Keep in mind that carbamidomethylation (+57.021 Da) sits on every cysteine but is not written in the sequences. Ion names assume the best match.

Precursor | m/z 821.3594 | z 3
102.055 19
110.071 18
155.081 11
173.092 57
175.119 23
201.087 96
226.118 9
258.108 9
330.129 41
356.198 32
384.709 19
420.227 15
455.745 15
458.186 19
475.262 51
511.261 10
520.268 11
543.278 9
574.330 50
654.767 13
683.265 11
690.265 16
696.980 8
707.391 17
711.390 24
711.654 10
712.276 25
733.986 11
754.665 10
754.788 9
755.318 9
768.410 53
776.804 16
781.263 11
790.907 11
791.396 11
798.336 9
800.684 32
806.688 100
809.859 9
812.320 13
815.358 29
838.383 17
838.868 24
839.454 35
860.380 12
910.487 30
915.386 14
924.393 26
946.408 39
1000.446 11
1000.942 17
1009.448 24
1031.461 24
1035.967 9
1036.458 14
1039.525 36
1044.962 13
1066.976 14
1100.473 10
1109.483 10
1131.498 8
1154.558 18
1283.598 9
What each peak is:
ion	m/z
b2	201.087
a2	173.092
y7	768.410
y4	475.262
y5	574.330
b3	330.129
y18 2+	946.408
y10	1039.525
y8	839.454
y6 2+	356.198
y9	910.487
precursor-H2O 3+	815.358
y20 2+	1031.461
y6	711.390
y1	175.119
b5	458.186
imm. E	102.055
y7 2+	384.709
imm. H	110.071
y11	1154.558
y8 2+	420.227
y9 2+	455.745
y21 2+	1066.976
y10 2+	520.268
b8	781.263
y21 3+	711.654
y22 3+	754.665
y10-H2O 2+	511.261
y12	1283.598
int. EAG	258.108
y22 2+	1131.498
Matches:
1. AEEAGIGDTPSLEDEAAGHVTQAR with a calcium ion in place of two protons (+37.947 Da); the site is not settled - 90%
Measured neutral mass: 2461.056 Da

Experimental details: This sample is of Homo sapiens origin. Recorded for this sample: material: recombinant tau 0N4R protein; genotype: wild type tau; treatment: PKA then SAPK4 phosphorylation. Proteolytic enzyme: trypsin. Source instrument: Q Exactive.